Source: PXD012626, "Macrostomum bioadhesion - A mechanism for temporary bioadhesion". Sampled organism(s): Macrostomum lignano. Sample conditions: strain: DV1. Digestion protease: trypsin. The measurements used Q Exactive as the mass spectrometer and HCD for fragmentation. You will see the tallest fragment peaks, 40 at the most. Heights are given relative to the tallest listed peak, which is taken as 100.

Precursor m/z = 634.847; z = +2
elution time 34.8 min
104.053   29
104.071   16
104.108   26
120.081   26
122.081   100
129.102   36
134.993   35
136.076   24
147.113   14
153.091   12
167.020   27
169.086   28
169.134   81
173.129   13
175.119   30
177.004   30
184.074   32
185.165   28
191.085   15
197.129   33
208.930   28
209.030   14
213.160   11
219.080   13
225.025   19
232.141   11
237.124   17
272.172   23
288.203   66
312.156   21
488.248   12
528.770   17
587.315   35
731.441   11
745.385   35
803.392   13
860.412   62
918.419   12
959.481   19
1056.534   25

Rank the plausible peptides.
VLPVDGTPSDLR
Probability: 0.99
Close rivals: nothing close

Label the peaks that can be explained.
y1 175.119
a2 185.165
b2 213.160
y2 288.203
PVD internal 312.156
y10²⁺ 528.770
y5 587.315
y7 745.385
y8 860.412
y9 959.481
y10 1056.534

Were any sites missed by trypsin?
The peptide contains none.